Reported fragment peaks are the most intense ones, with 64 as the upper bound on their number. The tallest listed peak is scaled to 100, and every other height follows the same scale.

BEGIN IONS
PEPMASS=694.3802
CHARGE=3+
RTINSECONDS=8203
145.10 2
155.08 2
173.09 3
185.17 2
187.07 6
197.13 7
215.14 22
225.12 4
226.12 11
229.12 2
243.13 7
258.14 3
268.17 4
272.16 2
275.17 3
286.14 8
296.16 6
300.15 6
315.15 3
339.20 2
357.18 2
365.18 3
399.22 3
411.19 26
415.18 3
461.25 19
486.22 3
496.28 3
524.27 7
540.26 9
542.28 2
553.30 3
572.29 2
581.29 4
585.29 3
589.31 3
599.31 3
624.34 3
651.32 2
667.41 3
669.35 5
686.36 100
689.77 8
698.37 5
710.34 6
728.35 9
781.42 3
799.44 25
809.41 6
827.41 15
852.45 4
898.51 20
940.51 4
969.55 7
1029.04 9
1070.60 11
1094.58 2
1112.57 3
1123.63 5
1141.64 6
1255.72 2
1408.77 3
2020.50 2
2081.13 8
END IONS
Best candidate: EIADLGEVLATAVIPQWQK
ID confidence: firm, 99%
Formula: C95H153N23O29
Cleavages seen: 14 of 18
Source protein: Alanine--tRNA ligase, cytoplasmic (Aars1, P50475)
Species: Rattus norvegicus
Assignments: AT-CO internal at 145.10, AT-H2O internal at 155.08, AT internal at 173.09, AD internal at 187.07, a2 at 215.14, b2-H2O at 225.12, PQ internal at 226.12, DL internal at 229.12, b2 at 243.13, y2-NH3 at 258.14, TAV internal at 272.16, y2 at 275.17, DLG internal at 286.14, b3-H2O at 296.16, IAD internal at 300.15, QW internal at 315.15, IPQ internal at 339.20, ADLG internal at 357.18, LGEV internal at 399.22, b4-H2O at 411.19, DLGE internal at 415.18, y3 at 461.25, b5-H2O at 524.27, PQWQ internal at 540.26, b5 at 542.28, y4-NH3 at 572.29, b6-H2O at 581.29, y4 at 589.31, b6 at 599.31, y5-NH3 at 669.35, y5 at 686.36, b7-H2O at 710.34, b7 at 728.35, y6 at 799.44, b8-H2O at 809.41, b8 at 827.41, y7 at 898.51, b9 at 940.51, y8 at 969.55, y9 at 1070.60, b11-H2O at 1094.58, b11 at 1112.57, y10-H2O at 1123.63, y10 at 1141.64, p at 2081.13

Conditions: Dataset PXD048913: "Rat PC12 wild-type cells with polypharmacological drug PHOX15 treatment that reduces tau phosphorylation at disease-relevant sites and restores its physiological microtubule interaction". Sample source (organism): Rattus norvegicus. Proteolysis was carried out with trypsin. Acquired on Q Exactive.